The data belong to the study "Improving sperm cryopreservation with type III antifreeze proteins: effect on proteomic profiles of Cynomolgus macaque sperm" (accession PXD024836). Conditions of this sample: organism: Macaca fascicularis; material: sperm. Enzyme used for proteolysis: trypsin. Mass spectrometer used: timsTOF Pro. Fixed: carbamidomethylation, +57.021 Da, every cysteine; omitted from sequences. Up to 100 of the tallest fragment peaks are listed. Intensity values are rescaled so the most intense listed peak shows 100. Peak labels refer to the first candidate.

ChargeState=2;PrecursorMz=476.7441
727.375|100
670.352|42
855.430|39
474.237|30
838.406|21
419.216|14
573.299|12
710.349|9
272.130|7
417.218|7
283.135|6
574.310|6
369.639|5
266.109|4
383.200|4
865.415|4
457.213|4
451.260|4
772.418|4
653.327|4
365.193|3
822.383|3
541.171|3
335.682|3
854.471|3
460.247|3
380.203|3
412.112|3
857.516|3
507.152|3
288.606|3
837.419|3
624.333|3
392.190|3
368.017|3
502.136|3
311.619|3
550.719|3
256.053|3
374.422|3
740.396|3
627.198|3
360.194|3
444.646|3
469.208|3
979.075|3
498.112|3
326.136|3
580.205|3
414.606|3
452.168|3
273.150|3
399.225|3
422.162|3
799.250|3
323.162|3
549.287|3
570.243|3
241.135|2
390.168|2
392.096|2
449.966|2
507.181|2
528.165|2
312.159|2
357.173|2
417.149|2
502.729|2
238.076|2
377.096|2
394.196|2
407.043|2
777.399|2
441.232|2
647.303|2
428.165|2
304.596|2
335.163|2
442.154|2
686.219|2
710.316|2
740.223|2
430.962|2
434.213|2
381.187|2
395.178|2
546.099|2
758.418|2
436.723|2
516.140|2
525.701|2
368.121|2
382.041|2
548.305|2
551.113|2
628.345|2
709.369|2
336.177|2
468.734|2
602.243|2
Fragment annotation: 360.194 y(3) +ANR | 417.218 y(4) +G | 474.237 y(5) +G | 573.299 y(6) +V | 670.352 y(7) +P | 335.682 y(7)^2+ | 727.375 y(8) +G | 855.430 y(9) +Q | 283.135 b(3) +PQG | 272.130 y(2)-17 | 457.213 y(5)-17 | 653.327 y(7)-17 | 710.349 y(8)-17 | 838.406 y(9)-17 | 266.109 b(3)-17 | 647.303 b(8)-17
Top hit: PQGPVGGANR
Estimated confidence: 0.99
Other contenders: n/a
Theoretical neutral mass: 951.4886 Da; Error: -15.7 ppm; Neutral mass: 951.474 Da; Specificity: one end was not made by the enzyme